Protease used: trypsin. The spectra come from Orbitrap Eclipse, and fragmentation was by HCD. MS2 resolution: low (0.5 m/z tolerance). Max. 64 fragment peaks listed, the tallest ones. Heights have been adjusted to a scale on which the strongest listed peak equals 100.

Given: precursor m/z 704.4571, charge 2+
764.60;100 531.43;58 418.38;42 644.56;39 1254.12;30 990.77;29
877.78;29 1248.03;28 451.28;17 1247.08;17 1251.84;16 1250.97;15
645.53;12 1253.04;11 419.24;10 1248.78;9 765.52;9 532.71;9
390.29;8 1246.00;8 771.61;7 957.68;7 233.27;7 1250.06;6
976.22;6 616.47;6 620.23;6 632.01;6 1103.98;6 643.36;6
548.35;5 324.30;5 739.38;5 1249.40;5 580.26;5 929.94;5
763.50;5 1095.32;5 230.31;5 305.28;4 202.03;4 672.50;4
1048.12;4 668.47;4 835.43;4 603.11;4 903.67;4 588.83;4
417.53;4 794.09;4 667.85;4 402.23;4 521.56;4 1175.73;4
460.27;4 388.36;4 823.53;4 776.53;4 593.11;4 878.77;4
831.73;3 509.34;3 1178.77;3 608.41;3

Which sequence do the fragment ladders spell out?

Precursor m/z 704.4571, charge 2+, neutral mass 1406.900 Da.

y ladder, read from the C-terminal end, beginning with water plus a proton (19.018):
y1 451.28: +432.26 = K(+304.21)
y2 580.26: +128.98 = E
y4 764.60: +184.34 = a gap that fits A + L/I, or P + S (order open)
y5 877.78: +113.18 = L/I
y6 990.77: +112.99 = L/I
Spacing between the final y ion and MH+: 417.14 = L/I with the terminal +304.21

The b ions, taken from the N-terminus, build up from a proton (1.007):
b1 418.38: +417.37 = L/I with the terminal +304.21
b2 531.43: +113.05 = L/I
b3 644.56: +113.13 = L/I
b? 957.68: +313.12 = residues not identified by this step
The last b ion falls 432.22 short of MH+ minus water, which corresponds to K(+304.21)

Sequence with mass gaps: [+304.2071]-LLL(184.34 Da)EK[+304.2071]. L = Leu or Ile.

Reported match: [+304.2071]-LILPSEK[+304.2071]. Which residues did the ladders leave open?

- PS: calculated 184.085, observed 184.34
The whole peptide comes to 1406.899 Da, against 1406.900 measured.

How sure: high
Next best: [+304.2071]-ILLPSEK[+304.2071] (very low)
Fragment matches under the best match: 390.29 a1 | 418.38 b1 | 419.24 b1 isotope | 451.28 y1 | 531.43 b2 | 580.26 y2 | 616.47 a3 | 644.56 b3 | 645.53 b3 isotope | 764.60 y4 | 765.52 y4 isotope | 877.78 y5 | 878.77 y5 isotope | 957.68 b6 | 990.77 y6